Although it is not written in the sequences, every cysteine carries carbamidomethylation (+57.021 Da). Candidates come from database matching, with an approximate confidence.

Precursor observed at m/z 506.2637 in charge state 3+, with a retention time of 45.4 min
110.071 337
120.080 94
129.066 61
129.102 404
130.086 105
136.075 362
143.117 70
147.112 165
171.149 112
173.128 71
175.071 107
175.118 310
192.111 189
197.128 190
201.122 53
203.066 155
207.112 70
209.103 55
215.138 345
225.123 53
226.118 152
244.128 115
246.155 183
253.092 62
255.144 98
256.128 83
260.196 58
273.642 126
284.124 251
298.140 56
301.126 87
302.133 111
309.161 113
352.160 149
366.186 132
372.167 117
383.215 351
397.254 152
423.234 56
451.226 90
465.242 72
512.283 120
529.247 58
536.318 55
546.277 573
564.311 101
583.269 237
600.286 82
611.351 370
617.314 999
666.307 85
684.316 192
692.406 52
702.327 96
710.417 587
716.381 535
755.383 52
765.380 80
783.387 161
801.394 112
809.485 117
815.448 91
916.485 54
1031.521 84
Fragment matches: 175.118 y(1) +R, 246.155 y(2) +A, 383.215 y(3) +H, 192.111 y(3)(2+), 546.277 y(4) +Y, 273.642 y(4)(2+), 617.314 y(5) +A, 309.161 y(5)(2+), 716.381 y(6) +V, 815.448 y(7) +V, 1031.521 y(9) +DT, 702.327 b(6), 801.394 b(7) +V, 366.186 y(3)-NH3, 529.247 y(4)-NH3, 600.286 y(5)-NH3, 225.123 b(2)-H2O, 583.269 b(5)-H2O, 684.316 b(6)-H2O, 783.387 b(7)-H2O, 215.138 a(2), 173.128 int TV-CO, 201.122 int TV, 209.103 int HA, 244.128 int DK, 301.126 int YH, 372.167 int AYH, 110.071 imm H, 136.075 imm Y
Best match: EIDKDTVVAYHAR
Confidence: very strong, 99%
Formula: C66H105N19O22; Calculated monoisotopic mass: 1515.7682 Da; Mass error: +0.7 ppm; Explained intensity: 58%; Bond coverage: 8 of 12; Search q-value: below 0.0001; Precursor neutral mass: 1515.769 Da

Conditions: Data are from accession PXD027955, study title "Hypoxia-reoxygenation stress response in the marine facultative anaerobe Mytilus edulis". Organism of origin: Mytilus edulis. The sample: material: digestive gland mitochondria; extract: phosphoprotein enrichment; treatment: hypoxia-reoxygenation (10 min anoxia, 15 min reoxygenation). Proteolytic enzyme: trypsin. The mass spectrometer was Q Exactive.